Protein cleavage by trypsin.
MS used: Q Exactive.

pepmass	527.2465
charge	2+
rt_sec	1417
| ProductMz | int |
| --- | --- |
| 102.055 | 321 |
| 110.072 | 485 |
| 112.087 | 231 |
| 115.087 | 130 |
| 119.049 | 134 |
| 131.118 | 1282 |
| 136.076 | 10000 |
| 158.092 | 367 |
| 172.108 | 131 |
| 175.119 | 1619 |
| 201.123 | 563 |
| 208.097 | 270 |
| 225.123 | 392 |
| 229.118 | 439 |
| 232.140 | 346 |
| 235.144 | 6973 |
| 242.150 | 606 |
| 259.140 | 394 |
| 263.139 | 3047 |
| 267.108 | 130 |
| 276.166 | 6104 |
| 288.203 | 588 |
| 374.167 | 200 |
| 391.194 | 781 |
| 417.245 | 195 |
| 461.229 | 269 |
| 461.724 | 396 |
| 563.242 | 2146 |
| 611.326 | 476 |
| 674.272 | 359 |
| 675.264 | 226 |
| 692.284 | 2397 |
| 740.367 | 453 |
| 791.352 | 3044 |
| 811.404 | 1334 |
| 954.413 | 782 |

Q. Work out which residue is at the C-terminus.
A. R, arginine.

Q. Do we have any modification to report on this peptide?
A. No.

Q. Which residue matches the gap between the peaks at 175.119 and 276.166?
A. The gap comes to 101.047. The residue that fits is threonine (T), residue mass 101.048.

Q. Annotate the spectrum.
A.
- y1 +R, 175.119
- y2 +T, 276.166
- y3 +D, 391.194
- y5 +GD, 563.242
- y6 +E, 692.284
- y7 +V, 791.352
- y8 +Y, 954.413
- b2 +VY, 263.139
- y1-NH3, 158.092
- y2-NH3, 259.140
- y3-NH3, 374.167
- y6-H2O, 674.272
- a2, 235.144
- int. VE-CO, 201.123
- int. VE, 229.118
- immonium E, 102.055
- immonium R-NH3, 112.087
- immonium Y, 136.076

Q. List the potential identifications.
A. VYVEGDDTR
Match confidence: very high
Probably co-isolated: LQAEGHELR [z=2] - b2 242.150, y2 288.203, y3 417.245, y5 611.326, y6 740.367, y7 811.404